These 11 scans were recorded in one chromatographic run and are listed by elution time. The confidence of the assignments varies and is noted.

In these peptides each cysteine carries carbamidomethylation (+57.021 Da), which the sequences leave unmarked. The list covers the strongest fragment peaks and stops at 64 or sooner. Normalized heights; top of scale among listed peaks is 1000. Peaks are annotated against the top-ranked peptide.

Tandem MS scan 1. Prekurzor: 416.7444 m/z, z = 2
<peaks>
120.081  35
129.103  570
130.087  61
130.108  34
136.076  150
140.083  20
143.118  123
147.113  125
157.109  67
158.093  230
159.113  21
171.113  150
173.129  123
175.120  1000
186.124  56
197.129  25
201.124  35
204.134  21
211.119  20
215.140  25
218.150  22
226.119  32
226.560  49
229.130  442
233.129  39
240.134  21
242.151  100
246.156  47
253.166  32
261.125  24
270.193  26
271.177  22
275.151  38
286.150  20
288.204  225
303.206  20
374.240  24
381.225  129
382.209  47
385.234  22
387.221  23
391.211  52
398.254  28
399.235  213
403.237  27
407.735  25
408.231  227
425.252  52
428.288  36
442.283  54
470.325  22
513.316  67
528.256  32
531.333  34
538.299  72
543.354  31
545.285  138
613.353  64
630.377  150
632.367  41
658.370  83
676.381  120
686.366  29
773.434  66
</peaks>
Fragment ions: 175.120 y1+ +R, 288.204 y2+ +L, 442.283 y4+ +PG, 513.316 y5+ +A, 676.381 y6+ +Y, 391.211 b3+ +RYA, 545.285 b5+ +PG, 658.370 b6+ +L, 157.109 y1-H2O+, 158.093 y1-NH3+, 270.193 y2-H2O+, 271.177 y2-NH3+, 425.252 y4-NH3+, 528.256 b5-NH3+, 630.377 a6+, 408.231 precursor-NH3++, 143.118 int GL-CO, 171.113 int GL, 226.119 int APG, 136.076 imm. Y
Putative IDs:
  RYAPGLR	0.98
Modifications: none; Cleavages seen: 5 of 6; Species: Fervidobacterium pennivorans; Measured neutral mass: 831.474 Da

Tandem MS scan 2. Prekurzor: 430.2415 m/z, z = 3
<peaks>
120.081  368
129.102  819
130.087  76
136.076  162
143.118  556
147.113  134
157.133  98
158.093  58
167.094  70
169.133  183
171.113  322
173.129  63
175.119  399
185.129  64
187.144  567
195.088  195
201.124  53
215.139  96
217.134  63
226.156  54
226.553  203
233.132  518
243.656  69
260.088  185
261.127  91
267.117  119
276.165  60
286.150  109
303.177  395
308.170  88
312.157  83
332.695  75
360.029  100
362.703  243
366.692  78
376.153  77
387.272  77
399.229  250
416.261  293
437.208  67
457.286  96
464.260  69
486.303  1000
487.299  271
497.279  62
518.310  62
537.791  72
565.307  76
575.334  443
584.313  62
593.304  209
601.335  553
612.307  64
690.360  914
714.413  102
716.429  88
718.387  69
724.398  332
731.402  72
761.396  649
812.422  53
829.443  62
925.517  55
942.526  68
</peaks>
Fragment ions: none made
Putative IDs: no confident match
Measured neutral mass: 1287.703 Da

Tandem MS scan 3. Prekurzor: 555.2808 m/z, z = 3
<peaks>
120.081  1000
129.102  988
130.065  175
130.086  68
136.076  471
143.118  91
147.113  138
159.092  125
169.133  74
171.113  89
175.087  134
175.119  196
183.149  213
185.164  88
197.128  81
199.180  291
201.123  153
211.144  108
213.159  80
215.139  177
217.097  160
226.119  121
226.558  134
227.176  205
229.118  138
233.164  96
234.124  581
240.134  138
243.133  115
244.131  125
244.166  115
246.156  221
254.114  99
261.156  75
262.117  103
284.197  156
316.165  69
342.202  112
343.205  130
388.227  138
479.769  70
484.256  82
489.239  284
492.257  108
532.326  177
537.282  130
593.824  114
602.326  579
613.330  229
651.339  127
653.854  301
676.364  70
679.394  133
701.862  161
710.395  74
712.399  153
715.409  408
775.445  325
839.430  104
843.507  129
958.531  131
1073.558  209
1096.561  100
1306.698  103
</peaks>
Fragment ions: 175.119 y1+ +R, 246.156 y2+ +A, 489.239 y4+ +NE, 602.326 y5+ +I, 715.409 y6+ +I, 843.507 y7+ +K, 958.531 y8+ +D, 479.769 y8++, 1073.558 y9+ +D, 537.282 y9++, 593.824 y10++ +I, 651.339 y11++ +D, 701.862 y12++ +T, 262.117 b2+ +NF, 234.124 a2+, 120.081 imm. F
Putative IDs:
  NFTDIDDKIINEAR	0.99
Modifications: none; Cleavages seen: 11 of 13; Species: Fervidobacterium pennivorans; Measured neutral mass: 1662.821 Da

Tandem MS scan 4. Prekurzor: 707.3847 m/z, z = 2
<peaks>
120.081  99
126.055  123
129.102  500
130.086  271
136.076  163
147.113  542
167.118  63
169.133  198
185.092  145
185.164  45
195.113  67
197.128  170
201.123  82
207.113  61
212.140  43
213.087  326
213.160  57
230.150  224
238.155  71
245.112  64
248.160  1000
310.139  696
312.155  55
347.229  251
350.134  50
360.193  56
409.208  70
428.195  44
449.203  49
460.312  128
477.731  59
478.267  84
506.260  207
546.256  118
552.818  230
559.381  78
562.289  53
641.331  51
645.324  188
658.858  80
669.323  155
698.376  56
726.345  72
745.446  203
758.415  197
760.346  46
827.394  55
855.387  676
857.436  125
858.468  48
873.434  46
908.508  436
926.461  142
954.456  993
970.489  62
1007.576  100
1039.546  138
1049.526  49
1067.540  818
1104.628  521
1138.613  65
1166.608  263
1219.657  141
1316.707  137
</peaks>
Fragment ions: 147.113 y1+ +K, 248.160 y2+ +T, 347.229 y3+ +V, 460.312 y4+ +L, 559.381 y5+ +V, 745.446 y7+ +GE, 908.508 y8+ +Y, 1007.576 y9+ +V, 1104.628 y10+ +P, 552.818 y10++, 1219.657 y11+ +D, 1316.707 y12+ +P, 658.858 y12++, 195.113 b2+ +PP, 310.139 b3+ +D, 506.260 b5+ +PV, 669.323 b6+ +Y, 726.345 b7+ +G, 855.387 b8+ +E, 954.456 b9+ +V, 1067.540 b10+ +L, 1166.608 b11+ +V, 129.102 y1-H2O+, 130.086 y1-NH3+, 230.150 y2-H2O+, 1049.526 b10-H2O+, 167.118 a2+, 478.267 a5+, 641.331 a6+, 827.394 a8+, 926.461 a9+, 1039.546 a10+, 1138.613 a11+, 698.376 precursor-H2O++, 169.133 int PV-CO, 185.092 int PD-CO, 185.164 int VL-CO, 197.128 int PV, 201.123 int VT, 213.087 int PD, 213.160 int VL, 312.155 int DPV, 350.134 int YGE, 360.193 int PVY, 409.208 int PDPV, 449.203 int VYGE, 546.256 int PVYGE, 645.324 int PVYGEV, 136.076 imm. Y
Putative IDs:
  PPDPVYGEVLVTK	0.99
Modifications: none; Cleavages seen: 12 of 12; Species: Fervidobacterium pennivorans; Measured neutral mass: 1412.755 Da

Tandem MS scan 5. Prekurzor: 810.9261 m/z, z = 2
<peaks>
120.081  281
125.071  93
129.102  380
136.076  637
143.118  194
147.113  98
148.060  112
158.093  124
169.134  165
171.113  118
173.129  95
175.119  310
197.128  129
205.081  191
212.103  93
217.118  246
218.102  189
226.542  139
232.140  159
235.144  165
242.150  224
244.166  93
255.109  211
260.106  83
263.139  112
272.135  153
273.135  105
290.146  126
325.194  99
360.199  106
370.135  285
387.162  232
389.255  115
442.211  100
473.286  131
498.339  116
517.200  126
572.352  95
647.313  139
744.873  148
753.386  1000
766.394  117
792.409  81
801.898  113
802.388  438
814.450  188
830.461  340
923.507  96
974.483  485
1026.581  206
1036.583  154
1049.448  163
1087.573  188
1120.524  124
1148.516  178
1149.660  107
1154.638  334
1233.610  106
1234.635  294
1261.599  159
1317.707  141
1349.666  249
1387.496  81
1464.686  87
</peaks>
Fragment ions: 148.060 y1+ +E, 205.081 y2+ +G, 389.255 b3+ +KLF, 830.461 b7+, 1026.581 b9+ +PV, 1154.638 b10+ +Q, 1317.707 b11+ +Y, 120.081 imm. F, 136.076 imm. Y
Putative IDs:
  KLFPVMNPVQYVGE	0.95
Modifications: none; Cleavages seen: 7 of 13; Species: Fervidobacterium pennivorans; Measured neutral mass: 1619.838 Da

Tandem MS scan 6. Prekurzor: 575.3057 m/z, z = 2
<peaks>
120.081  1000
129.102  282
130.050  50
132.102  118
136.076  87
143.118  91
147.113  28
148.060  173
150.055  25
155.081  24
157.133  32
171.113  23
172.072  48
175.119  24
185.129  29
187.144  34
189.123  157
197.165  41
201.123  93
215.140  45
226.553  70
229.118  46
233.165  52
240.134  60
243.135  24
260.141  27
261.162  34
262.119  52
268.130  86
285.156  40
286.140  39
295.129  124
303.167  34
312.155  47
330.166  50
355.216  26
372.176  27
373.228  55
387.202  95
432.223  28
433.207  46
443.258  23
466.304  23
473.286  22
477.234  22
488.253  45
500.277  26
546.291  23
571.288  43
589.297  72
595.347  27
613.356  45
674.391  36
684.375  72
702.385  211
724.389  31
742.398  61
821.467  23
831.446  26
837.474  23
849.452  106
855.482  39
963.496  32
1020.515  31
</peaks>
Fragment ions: 148.060 y1+ +E, 295.129 y2+ +F, 243.135 b2+ +EL, 613.356 b5+ +KLE, 742.398 b6+ +E, 855.482 b7+ +I, 130.050 y1-H2O+, 466.304 b4-H2O+, 595.347 b5-H2O+, 724.389 b6-H2O+, 837.474 b7-H2O+, 215.140 a2+, 372.176 int LEE, 120.081 imm. F
Putative IDs:
  ELKLEEIFE	0.99
Modifications: none; Cleavages seen: 5 of 8; Species: Fervidobacterium pennivorans; Measured neutral mass: 1148.597 Da

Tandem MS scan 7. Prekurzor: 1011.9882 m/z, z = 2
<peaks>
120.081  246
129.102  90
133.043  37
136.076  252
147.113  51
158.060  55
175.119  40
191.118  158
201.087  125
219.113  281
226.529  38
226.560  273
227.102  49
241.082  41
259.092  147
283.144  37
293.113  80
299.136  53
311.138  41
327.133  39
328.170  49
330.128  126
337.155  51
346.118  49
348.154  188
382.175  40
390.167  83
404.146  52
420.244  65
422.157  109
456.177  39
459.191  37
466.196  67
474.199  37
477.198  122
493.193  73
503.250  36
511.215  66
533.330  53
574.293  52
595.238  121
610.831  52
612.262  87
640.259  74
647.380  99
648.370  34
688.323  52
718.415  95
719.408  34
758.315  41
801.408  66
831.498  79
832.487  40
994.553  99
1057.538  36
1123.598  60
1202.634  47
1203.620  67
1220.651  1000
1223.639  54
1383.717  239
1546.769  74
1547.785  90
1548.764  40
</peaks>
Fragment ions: 147.113 y1+ +K, 420.244 y4+ +SSV, 533.330 y5+ +L, 647.380 y6+ +N, 718.415 y7+ +A, 831.498 y8+ +L, 994.553 y9+ +Y, 1123.598 y10+ +E, 1220.651 y11+ +P, 610.831 y11++, 1383.717 y12+ +Y, 1546.769 y13+ +Y, 219.113 b2+ +FA, 348.154 b3+ +E, 477.198 b4+ +Q[Deamidated], 640.259 b5+ +Y, 129.102 y1-H2O+, 1202.634 y11-H2O+, 1203.620 y11-NH3+, 459.191 b4-H2O+, 191.118 a2+, 612.262 a5+, 201.087 int AE, 227.102 int PE, 241.082 int EQ[Deamidated]-H2O, 259.092 int EQ[Deamidated], 293.113 int Q[Deamidated]Y, 327.133 int YY, 330.128 int AEQ[Deamidated], 390.167 int YPE, 404.146 int EQ[Deamidated]Y-H2O, 422.157 int EQ[Deamidated]Y, 456.177 int Q[Deamidated]YY, 493.193 int AEQ[Deamidated]Y, 503.250 int PEYL, 120.081 imm. F, 136.076 imm. Y, 1547.785 y13+ iso1
Putative IDs:
  FAEQ[Deamidated]YYPEYLANLSSVK	0.99
Modifications: deamidation on Q4; Cleavages seen: 13 of 16; Species: Fervidobacterium pennivorans; Measured neutral mass: 2021.962 Da

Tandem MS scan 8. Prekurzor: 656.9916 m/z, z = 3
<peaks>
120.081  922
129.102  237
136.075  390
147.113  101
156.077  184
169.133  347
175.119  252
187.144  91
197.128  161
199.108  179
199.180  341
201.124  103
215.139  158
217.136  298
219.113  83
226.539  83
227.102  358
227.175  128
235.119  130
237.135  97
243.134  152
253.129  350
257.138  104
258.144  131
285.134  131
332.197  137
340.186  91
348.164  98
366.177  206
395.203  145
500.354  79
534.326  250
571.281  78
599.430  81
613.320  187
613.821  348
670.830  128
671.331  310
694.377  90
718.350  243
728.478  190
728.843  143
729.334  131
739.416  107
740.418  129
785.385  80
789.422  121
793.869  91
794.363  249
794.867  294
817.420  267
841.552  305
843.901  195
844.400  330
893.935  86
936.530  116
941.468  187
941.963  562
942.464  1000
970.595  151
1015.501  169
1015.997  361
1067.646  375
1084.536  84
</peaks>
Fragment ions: 156.077 y1+ +H, 253.129 y2+ +P, 571.281 b5+, 718.350 b6+ +F, 817.420 b7+ +V, 235.119 y2-H2O+, 789.422 a7+, 120.081 imm. F, 136.075 imm. Y
Putative IDs:
  DRDIAFVFQNYALYPH	0.70
  anything else	0.30
Measured neutral mass: 1967.953 Da

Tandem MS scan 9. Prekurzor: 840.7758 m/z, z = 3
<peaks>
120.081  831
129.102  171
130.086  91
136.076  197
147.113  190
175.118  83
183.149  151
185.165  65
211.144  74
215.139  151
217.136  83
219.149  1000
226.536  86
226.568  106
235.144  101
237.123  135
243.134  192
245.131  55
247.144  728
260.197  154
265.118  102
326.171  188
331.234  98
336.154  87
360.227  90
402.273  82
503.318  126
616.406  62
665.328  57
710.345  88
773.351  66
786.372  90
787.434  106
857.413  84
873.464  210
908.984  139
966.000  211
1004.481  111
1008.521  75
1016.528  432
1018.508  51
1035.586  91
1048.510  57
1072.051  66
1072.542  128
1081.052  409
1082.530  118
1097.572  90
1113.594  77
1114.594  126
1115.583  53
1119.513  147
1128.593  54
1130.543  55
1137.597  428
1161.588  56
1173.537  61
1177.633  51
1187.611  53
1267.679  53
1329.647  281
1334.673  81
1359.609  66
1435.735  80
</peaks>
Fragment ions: 147.113 y1+ +K, 260.197 y2+ +L, 331.234 y3+ +A, 402.273 y4+ +A, 503.318 y5+ +T, 616.406 y6+ +I, 787.434 y15++, 873.464 y17++ +GN[Deamidated], 908.984 y18++ +A, 966.000 y19++ +N, 1016.528 y20++ +T, 1081.052 y21++ +E, 1137.597 y22++ +I, 247.144 b2+ +FV, 360.227 b3+ +I, 1048.510 b10+, 1187.611 b23++, 129.102 y1-H2O+, 130.086 y1-NH3+, 1072.051 y21-H2O++, 1072.542 y21-NH3++, 1128.593 y22-H2O++, 1130.543 b11-NH3+, 219.149 a2+, 215.139 int IT, 243.134 int IE, 120.081 imm. F
Putative IDs:
  FVIETNAGN[Deamidated]TVREGMGNIITAALK	0.80
  FVIETNAGNTVREGMGN[Deamidated]IITAALK	0.15
Species: Fervidobacterium pennivorans; Measured neutral mass: 2519.306 Da

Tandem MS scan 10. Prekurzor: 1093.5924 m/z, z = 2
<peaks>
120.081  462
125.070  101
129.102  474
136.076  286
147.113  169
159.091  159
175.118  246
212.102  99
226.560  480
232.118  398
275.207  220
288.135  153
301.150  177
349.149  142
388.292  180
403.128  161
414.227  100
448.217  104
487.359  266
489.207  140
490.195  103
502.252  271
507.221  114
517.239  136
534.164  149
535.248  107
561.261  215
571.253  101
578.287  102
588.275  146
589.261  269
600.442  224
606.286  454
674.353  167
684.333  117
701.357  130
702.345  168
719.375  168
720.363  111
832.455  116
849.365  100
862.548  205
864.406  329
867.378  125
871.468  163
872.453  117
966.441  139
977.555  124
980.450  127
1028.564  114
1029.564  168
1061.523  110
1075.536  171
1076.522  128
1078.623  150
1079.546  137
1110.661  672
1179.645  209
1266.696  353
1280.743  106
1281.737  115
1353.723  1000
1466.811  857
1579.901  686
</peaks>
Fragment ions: 147.113 y1+ +K, 275.207 y2+ +K, 388.292 y3+ +I, 487.359 y4+ +V, 600.442 y5+ +I, 862.548 y7+ +FD, 977.555 y8+ +D, 1078.623 y9+ +T, 1266.696 y11+ +ST, 1353.723 y12+ +S, 1466.811 y13+ +L, 1579.901 y14+ +L, 507.221 b5+, 606.286 b6+ +V, 719.375 b7+ +L, 832.455 b8+ +L, 129.102 y1-H2O+, 288.135 b3-H2O+, 489.207 b5-H2O+, 490.195 b5-NH3+, 588.275 b6-H2O+, 589.261 b6-NH3+, 701.357 b7-H2O+, 702.345 b7-NH3+, 301.150 int SNV, 349.149 int FSN, 448.217 int FSNV, 120.081 imm. F
Putative IDs:
  ASFSNVLLSSTTDFDIVIKK with an M+1 precursor	0.99
Modifications: none; Cleavages seen: 13 of 19; Species: Fervidobacterium pennivorans; Measured neutral mass: 2185.170 Da (M+1 peak)

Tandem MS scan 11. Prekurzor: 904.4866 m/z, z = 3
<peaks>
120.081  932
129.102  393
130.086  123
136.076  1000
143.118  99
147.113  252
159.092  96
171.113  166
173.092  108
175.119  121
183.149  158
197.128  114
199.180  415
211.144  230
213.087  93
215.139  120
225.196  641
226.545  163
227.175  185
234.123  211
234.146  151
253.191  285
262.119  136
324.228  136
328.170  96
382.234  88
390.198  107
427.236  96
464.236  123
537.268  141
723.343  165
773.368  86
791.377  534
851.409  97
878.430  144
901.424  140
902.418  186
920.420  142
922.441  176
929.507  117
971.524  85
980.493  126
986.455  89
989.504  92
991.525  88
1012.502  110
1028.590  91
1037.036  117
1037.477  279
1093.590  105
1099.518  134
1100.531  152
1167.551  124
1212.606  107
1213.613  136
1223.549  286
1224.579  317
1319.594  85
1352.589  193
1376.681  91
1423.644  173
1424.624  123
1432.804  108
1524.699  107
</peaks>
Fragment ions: 175.119 y1+ +R, 929.507 y9+, 1028.590 y10+ +V, 980.493 y20++, 1037.036 y21++ +I, 1093.590 y22++ +L, 197.128 b2+ +VP, 328.170 b3+ +M, 427.236 b4+ +V
Putative IDs:
  VPMVVLINN[Deamidated]GSASASEIVAAALKENGR	0.70
  VPMVVLIN[Deamidated]NGSASASEIVAAALKENGR	0.15
  anything else	0.15
Species: Fervidobacterium pennivorans; Measured neutral mass: 2710.438 Da

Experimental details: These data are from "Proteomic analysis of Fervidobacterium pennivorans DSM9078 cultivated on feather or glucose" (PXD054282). The sample originates from Fervidobacterium pennivorans DSM 9078. Sample conditions: strain: DSM 9078; genome: CP003260. The protease here was trypsin. The instrument in this experiment was Orbitrap Exploris 480.